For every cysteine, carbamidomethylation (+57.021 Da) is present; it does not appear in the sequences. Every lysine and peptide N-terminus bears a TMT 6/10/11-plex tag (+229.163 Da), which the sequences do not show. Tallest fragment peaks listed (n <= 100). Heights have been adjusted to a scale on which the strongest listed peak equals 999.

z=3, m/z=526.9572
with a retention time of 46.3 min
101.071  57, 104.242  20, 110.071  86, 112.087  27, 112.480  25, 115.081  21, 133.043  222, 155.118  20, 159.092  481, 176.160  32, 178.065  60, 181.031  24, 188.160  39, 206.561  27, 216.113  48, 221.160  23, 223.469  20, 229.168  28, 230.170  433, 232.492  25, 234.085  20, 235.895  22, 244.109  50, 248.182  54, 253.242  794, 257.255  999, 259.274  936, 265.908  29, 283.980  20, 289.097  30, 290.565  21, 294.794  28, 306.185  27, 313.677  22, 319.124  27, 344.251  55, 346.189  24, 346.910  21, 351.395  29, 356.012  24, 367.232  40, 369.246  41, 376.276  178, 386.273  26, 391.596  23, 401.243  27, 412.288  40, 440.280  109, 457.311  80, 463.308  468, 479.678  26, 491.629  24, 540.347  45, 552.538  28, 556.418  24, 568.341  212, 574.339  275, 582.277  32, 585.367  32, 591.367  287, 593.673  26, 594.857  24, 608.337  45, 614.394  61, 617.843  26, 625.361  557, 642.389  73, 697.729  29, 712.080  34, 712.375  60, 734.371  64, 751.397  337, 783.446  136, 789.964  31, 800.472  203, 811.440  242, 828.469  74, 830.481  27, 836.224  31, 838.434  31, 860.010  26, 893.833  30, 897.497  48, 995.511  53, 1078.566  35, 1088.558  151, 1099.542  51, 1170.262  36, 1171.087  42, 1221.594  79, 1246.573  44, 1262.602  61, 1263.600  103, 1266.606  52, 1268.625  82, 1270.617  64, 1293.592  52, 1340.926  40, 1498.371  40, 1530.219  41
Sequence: RAQGWCQSK [very strong, 99%]
Matched intensity: 44%; Cleavages seen: 8 of 8; Precursor neutral mass: 1577.850 Da; Residues whose order the peaks leave open: none
Interpreted peaks:
immonium Q 101.07
immonium R-17 112.09
immonium C(cam) 133.04
immonium W 159.09
cleaved tag 230.17
y1 376.28
b1 386.27
b2-17 440.28
b2 457.31
y2 463.31
b3-17 568.34
y3-17 574.34
b3 585.37
y3 591.37
a4 614.39
b4-17 625.36
b4 642.39
y4-17 734.37
y4 751.40
a5 800.47
b5-17 811.44
b5 828.47

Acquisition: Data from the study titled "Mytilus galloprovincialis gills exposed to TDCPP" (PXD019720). Derived from Mytilus galloprovincialis. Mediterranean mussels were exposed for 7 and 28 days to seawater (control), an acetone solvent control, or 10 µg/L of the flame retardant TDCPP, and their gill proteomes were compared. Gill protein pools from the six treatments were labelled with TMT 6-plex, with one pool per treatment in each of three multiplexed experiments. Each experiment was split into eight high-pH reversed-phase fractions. Experimental condition: run type: fraction series; material: gills; mixed conditions: control, solvent control (acetone) and TDCPP 10 µg/L at 7 and 28 days; extract: high pH reversed-phase peptide fraction; fraction: fraction 7. Digested with trypsin. MS used: LTQ Orbitrap Elite.